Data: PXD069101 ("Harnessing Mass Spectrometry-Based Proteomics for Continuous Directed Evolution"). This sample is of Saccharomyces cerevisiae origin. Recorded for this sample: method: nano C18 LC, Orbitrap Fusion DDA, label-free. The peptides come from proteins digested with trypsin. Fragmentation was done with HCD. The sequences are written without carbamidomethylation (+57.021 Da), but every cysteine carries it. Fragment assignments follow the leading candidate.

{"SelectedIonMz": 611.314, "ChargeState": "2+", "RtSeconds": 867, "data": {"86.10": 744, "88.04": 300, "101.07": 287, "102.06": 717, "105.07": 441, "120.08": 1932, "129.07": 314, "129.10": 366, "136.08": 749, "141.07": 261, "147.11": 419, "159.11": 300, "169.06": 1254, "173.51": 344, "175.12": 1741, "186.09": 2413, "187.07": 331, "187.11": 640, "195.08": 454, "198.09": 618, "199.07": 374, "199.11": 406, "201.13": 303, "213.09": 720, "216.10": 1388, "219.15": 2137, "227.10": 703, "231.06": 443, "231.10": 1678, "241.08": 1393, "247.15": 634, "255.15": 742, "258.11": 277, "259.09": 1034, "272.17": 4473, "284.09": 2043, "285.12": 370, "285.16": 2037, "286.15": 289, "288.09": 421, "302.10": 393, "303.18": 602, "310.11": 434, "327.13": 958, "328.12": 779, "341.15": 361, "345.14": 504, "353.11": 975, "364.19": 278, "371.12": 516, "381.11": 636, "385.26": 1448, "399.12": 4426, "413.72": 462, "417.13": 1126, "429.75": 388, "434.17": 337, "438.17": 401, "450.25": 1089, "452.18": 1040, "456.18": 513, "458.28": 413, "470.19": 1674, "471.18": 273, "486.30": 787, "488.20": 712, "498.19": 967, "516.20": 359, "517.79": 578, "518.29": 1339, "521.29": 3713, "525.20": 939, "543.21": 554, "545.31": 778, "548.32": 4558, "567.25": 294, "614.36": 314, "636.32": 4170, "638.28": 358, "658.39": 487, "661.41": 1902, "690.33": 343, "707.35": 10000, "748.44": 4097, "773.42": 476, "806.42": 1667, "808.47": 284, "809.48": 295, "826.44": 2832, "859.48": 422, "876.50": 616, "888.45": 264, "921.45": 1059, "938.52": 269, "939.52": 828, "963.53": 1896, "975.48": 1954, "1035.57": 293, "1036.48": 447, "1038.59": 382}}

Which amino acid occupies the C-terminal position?
It is arginine (R).

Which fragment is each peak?
m/z 175.12: y1
m/z 272.17: y2
m/z 385.26: y3
m/z 548.32: y4
m/z 661.41: y5
m/z 748.44: y6
m/z 876.50: y7
m/z 963.53: y8
m/z 259.09: b2
m/z 255.15: y2-NH3
m/z 859.48: y7-NH3
m/z 429.75: y7-H2O(2+)
m/z 241.08: b2-H2O
m/z 328.12: b3-H2O
m/z 456.18: b4-H2O
m/z 543.21: b5-H2O
m/z 102.06: a1
m/z 231.10: a2
m/z 327.13: int(ESQ-H2O)
m/z 345.14: int(ESQ)
m/z 364.19: int(SIY)
m/z 86.10: imm. L/I
m/z 101.07: imm. Q
m/z 136.08: imm. Y

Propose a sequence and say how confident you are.
- EESQSIYIPR - very high

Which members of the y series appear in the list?
y1, y2, y3, y4, y5, y6, y7 and y8.

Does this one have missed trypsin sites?
Zero missed sites.

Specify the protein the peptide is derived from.
V-type proton ATPase catalytic subunit A (VMA1, P17255), residues 118 to 127.